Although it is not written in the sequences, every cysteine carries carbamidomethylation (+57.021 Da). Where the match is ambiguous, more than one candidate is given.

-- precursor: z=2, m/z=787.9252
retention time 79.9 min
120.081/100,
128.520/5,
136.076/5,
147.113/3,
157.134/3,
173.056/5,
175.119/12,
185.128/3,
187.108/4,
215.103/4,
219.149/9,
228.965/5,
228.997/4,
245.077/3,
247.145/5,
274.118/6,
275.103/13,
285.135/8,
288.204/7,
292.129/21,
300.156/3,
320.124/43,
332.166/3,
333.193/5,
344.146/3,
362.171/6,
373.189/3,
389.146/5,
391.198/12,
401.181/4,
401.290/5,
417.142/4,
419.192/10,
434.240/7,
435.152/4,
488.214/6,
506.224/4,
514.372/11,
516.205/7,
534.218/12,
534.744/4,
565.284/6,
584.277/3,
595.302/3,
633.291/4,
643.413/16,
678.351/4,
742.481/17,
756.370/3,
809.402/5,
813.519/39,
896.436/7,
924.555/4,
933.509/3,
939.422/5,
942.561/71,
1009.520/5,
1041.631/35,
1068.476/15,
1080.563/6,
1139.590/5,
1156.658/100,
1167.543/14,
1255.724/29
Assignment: N[+0.9840]GFVDVEAVELILR (very strong)
Error: +0.4 ppm; Explained intensity: 77%; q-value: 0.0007; Order taken from the database: N1-G2
Explained peaks: 120.081: imm. F; 173.056: b2; 175.119: y1; 187.108: int. VD-28; 215.103: int. VD; 219.149: int. FV-28; 247.145: int. FV; 288.204: y2; 292.129: a3; 300.156: int. VEA; 320.124: b3; 344.146: int. DVE; 362.171: int. FVD; 391.198: a4; 401.181: b4-18; 401.290: y3; 419.192: b4; 506.224: a5; 514.372: y4; 516.205: b5-18; 534.218: b5; 633.291: b6; 643.413: y5; 742.481: y6; 813.519: y7; 924.555: y8-18; 942.561: y8; 1041.631: y9; 1156.658: y10; 1255.724: y11

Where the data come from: Recorded for this sample: organism: Metallosphaera javensis; material: whole cells; treatment: none (host monoculture). Protein digestion was performed with trypsin. Fragmentation by HCD; spectra measured on Orbitrap Exploris 480.